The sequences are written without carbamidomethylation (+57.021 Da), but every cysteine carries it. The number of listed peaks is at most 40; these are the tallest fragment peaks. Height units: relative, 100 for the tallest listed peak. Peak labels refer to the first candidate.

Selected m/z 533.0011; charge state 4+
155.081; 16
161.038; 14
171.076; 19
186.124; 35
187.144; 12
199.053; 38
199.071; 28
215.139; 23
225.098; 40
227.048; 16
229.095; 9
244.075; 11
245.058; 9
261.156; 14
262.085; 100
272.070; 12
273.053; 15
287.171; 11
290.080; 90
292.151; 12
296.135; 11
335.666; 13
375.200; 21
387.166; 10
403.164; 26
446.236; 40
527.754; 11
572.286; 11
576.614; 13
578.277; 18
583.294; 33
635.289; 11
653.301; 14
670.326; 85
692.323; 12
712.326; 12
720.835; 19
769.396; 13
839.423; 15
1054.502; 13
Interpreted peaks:
int GP 155.081
int GK 186.124
int LT-CO 187.144
int LT 215.139
int SH 225.098
int NN 229.095
y(2) 261.156
a(2) 262.085
b(2)-H2O 272.070
int TGK 287.171
b(2) 290.080
y(5)(2+) 292.151
int SHA 296.135
y(6)(2+) 335.666
y(3) 375.200
int GPMT 387.166
b(3) 403.164
y(4) 446.236
y(10)(2+) 527.754
y(11)(2+) 578.277
y(5) 583.294
y(12)-NH3(2+) 635.289
y(6)-NH3 653.301
y(6) 670.326
y(13)(2+) 692.323
y(14)-NH3(2+) 712.326
y(14)(2+) 720.835
y(7) 769.396
y(10) 1054.502
Call: CELTGKGPMTGNNVSHANNK, probability 0.99
Formula: C85H141N29O31S2; Calculated monoisotopic mass: 2127.9790 Da; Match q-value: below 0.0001; Neutral mass: 2127.975 Da; Order not fixed by the main ion series: C1-E2, T4-K6, P8-M9, G11-N13, N19-K20

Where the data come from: Species in the dataset: Alteromonas macleodii and Ruegeria pomeroyi DSS-3. The sample: strain: DSS-3; material: cells; medium: acetate. Protease: trypsin. Measurements were performed with Orbitrap Fusion as the instrument.